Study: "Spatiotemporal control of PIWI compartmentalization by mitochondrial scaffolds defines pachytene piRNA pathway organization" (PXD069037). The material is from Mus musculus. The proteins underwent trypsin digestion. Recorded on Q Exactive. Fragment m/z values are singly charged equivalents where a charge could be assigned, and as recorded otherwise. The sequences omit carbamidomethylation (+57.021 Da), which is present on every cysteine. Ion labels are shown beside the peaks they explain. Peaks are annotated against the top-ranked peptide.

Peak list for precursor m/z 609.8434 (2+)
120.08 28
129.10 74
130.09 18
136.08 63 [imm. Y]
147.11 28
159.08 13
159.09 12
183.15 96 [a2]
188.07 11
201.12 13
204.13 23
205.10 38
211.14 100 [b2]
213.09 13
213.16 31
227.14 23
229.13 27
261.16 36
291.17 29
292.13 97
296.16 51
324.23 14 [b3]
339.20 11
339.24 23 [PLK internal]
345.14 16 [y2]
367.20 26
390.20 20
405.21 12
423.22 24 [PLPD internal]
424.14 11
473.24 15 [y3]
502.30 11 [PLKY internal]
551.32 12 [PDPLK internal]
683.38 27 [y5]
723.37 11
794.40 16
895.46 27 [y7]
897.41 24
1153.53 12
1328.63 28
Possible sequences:
1) LPLPDPLKYY [0.99]
Theoretical neutral mass: 1217.6696 Da; Mass error: +2.2 ppm; Backbone bonds with an ion: 5 of 9; Source protein: Protein-L-isoaspartate O-methyltransferase domain-containing protein 2 (Pcmtd2, Q8BHD8); Location: 343-352; Organism: Mus musculus; Measured neutral mass: 1217.672 Da; Specificity: one end was not made by the enzyme